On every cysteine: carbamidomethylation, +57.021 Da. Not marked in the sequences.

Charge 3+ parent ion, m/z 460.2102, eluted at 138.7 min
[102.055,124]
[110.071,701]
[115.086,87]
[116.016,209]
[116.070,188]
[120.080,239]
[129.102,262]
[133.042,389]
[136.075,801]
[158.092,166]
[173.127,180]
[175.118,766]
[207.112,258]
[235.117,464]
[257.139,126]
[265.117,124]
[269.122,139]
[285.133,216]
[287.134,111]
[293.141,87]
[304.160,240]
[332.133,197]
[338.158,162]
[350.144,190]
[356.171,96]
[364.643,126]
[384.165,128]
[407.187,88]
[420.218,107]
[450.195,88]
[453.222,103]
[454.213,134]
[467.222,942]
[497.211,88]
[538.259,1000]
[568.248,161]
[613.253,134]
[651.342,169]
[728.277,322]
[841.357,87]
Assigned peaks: 102.06 (imm E) | 110.07 (imm H) | 120.08 (imm F) | 133.04 (imm C(cam)) | 136.08 (imm Y) | 158.09 (y1-NH3) | 175.12 (y1) | 235.12 (int. PH) | 257.14 (int. HF-CO) | 285.13 (int. HF) | 287.13 (y2-NH3) | 304.16 (y2) | 332.13 (b3-H2O) | 350.14 (b3) | 356.17 (int. HFA) | 364.64 (b6++) | 450.20 (y3-NH3) | 453.22 (int. PHFA) | 467.22 (y3) | 497.21 (b4) | 538.26 (y4) | 568.25 (b5) | 613.25 (int. PHFAC) | 651.34 (y5) | 728.28 (b6) | 841.36 (b7)
Proposed peptide: DPHFACLAYER
Match confidence: firm, 99%
Chemical formula: C61H87N17O18S
Theoretical neutral mass: 1377.6136 Da
Precursor error: -3.5 ppm
Share of listed intensity explained: 79%
Bond coverage: 8 of 10
Species: Brugia malayi
Neutral mass: 1377.609 Da

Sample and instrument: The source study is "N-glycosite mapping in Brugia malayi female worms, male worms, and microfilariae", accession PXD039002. Sample from Brugia malayi. Experimental condition: material: whole worms; time: adult male; treatment: PNGase F deglycosylation in 18O water; extract: total tryptic peptides (no enrichment). Proteolysis: trypsin. Mass spectrometer used: Q Exactive.